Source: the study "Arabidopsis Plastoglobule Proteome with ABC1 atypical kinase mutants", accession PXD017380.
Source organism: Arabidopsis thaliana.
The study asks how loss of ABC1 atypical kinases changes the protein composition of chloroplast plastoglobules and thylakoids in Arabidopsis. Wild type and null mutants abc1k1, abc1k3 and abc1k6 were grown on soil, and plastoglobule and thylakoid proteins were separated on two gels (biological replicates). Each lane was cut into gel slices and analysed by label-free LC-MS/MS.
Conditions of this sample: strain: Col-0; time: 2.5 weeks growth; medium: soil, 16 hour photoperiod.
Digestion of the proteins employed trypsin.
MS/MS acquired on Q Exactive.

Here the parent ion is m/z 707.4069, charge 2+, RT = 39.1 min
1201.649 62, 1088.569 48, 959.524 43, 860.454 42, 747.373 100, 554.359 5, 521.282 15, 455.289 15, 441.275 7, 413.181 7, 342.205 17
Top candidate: VIIEVLPEWSTK
Match confidence: 99%
Also possible: none
Chemical formula: C67H108N14O19 | Mass error: +5.5 ppm | Intensity explained: 96% | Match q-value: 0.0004
Peak labels: 342.205 [int(IEV)] | 455.289 [b4] | 521.282 [y4] | 554.359 [b5] | 747.373 [y6] | 860.454 [y7] | 959.524 [y8] | 1088.569 [y9] | 1201.649 [y10]